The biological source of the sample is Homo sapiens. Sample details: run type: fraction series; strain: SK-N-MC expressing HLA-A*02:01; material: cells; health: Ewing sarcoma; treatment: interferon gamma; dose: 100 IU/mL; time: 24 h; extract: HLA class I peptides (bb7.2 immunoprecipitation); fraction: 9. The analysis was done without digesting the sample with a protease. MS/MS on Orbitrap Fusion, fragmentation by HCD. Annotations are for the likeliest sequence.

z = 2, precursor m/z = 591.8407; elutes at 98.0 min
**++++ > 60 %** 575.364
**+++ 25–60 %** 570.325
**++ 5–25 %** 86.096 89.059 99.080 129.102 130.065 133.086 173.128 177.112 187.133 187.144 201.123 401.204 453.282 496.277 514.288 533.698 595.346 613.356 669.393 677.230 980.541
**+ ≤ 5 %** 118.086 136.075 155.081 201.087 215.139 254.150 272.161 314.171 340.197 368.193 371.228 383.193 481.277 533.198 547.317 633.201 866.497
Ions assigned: 570.325: y7 | 669.393: y8 +V | 201.123: b2 +SL | 272.161: b3 +A | 401.204: b4 +E | 514.288: b5 +L | 613.356: b6 +V | 866.497: b9 +PGV | 980.541: b11 +GG | 254.150: b3-H2O | 383.193: b4-H2O | 496.277: b5-H2O | 595.346: b6-H2O | 173.128: a2 | 155.081: int(PG) | 201.087: int(AE) | 314.171: int(LAE) | 368.193: int(PGVGG) | 481.277: int(PGVGGI) | 86.096: L/I immonium
What it could be:
1. SLAELVPGVGGIA: secure, 99%
Chemical formula: C53H91N13O17
Theoretical neutral mass: 1181.6656 Da
Bonds covered: 7 of 12
Source protein: Intraflagellar transport protein 140 homolog (IFT140, Q96RY7)
Location: 561-573
Species: Homo sapiens
Precursor neutral mass: 1181.667 Da
Residues the ladder does not order: S1-L2, P7-V9, I12-A13